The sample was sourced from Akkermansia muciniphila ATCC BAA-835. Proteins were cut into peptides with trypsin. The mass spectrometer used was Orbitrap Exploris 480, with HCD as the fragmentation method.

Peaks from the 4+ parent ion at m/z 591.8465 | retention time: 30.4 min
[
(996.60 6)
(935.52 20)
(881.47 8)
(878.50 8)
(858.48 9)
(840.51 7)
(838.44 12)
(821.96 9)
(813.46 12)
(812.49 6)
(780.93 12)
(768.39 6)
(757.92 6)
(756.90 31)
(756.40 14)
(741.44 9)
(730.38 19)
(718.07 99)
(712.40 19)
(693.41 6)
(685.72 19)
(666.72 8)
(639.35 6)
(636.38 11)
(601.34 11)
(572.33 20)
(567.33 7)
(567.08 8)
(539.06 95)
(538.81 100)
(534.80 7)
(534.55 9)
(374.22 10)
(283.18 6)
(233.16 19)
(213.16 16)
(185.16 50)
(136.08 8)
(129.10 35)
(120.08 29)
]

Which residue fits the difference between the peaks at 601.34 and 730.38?
It works out to 129.04, which fits glutamate (E) (residue mass 129.04).

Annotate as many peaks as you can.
[(374.22, "y3"), (601.34, "y5"), (730.38, "y6"), (858.48, "y7"), (572.33, "y10 2+"), (636.38, "y11 2+"), (821.96, "y14 2+"), (878.50, "y15 2+"), (935.52, "y16 2+"), (666.72, "y17 3+"), (685.72, "y18 3+"), (718.07, "y19 3+"), (567.08, "y20 4+"), (213.16, "b2"), (538.81, "b10-NH3 2+"), (185.16, "a2"), (283.18, "internal PGK"), (639.35, "internal PGKNLE"), (567.33, "y20 4+ M+1")]

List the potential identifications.
VLPGKNLEELKTALKENLAQR, probability 0.99